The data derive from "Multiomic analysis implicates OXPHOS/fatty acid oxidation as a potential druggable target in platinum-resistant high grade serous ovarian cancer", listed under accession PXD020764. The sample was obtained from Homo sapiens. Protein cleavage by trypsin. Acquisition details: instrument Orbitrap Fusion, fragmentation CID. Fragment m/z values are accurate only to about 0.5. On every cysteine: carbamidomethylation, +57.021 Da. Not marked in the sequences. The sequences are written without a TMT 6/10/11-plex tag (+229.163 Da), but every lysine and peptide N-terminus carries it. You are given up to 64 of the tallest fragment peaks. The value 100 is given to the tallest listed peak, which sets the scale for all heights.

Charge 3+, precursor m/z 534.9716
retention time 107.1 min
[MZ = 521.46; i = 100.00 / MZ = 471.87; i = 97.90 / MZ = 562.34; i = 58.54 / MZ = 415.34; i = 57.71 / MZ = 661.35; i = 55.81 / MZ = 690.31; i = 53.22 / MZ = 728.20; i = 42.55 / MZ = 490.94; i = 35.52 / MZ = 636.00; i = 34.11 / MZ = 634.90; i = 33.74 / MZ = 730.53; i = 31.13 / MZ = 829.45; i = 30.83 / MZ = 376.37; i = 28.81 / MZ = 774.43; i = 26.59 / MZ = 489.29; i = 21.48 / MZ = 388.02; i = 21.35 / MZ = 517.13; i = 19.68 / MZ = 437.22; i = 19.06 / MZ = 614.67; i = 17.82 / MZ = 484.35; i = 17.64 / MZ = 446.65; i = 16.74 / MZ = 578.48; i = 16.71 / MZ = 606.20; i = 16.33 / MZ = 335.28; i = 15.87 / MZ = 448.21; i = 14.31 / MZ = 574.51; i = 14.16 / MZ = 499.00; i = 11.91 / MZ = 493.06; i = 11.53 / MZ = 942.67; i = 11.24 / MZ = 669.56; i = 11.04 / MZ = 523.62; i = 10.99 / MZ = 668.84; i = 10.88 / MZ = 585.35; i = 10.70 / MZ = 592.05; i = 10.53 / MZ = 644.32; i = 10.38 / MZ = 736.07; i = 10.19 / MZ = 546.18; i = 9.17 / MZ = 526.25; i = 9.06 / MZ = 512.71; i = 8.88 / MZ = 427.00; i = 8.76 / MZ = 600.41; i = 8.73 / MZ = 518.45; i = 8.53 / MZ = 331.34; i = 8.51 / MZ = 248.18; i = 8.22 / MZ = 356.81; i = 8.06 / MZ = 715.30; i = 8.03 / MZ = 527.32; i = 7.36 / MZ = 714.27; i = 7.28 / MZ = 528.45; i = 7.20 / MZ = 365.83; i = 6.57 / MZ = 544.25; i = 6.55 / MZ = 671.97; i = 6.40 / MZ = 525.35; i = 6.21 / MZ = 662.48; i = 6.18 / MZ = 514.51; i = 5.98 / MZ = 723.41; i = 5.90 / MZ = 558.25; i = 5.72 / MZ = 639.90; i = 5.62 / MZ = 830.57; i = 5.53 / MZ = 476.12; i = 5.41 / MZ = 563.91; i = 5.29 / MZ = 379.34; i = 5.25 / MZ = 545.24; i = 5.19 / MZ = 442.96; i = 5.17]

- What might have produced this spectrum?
  NVTWVIVNLCR (0.99)

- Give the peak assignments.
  {"521.46": "b7²⁺", "471.87": "b6²⁺", "562.34": "y4", "415.34": "b5²⁺ or a2", "661.35": "y5", "634.90": "b9²⁺", "730.53": "b4", "829.45": "b5", "774.43": "y6", "388.02": "y6²⁺", "437.22": "y7²⁺", "578.48": "b8²⁺", "335.28": "y2", "448.21": "y3", "942.67": "b6", "644.32": "y5-NH3", "526.25": "b3-H2O", "331.34": "y5²⁺", "662.48": "y5 13C", "830.57": "b5 13C"}

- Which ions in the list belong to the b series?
  b4, b5, b6, b7, b8 and b9.